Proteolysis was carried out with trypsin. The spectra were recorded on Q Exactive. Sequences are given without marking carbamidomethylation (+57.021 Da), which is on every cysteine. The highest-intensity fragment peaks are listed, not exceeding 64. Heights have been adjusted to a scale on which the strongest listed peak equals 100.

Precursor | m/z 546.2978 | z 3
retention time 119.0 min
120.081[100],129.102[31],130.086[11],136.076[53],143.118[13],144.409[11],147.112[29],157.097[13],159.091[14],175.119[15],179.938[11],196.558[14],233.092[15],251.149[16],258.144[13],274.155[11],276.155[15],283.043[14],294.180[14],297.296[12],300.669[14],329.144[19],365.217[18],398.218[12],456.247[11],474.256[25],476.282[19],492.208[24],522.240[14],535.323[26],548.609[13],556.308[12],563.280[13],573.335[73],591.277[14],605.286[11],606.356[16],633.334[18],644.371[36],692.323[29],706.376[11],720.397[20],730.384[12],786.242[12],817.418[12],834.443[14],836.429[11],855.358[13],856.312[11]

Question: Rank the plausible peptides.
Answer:
1. YGGVDVLVNNAGIAFK	high, 90%

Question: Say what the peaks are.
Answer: {"y1": 147.112, "y2": 294.180, "y3": 365.217, "y5": 535.323, "y6": 606.356, "y7": 720.397, "y8": 834.443, "y11²⁺": 573.335, "b5": 492.208, "b6": 591.277, "y1-H2O": 129.102, "y1-NH3": 130.086, "y8-NH3": 817.418, "a6": 563.280, "internal-GV": 157.097, "internal-GGVD": 329.144, "immonium F": 120.081, "immonium Y": 136.076}

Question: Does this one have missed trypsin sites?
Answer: Zero missed sites.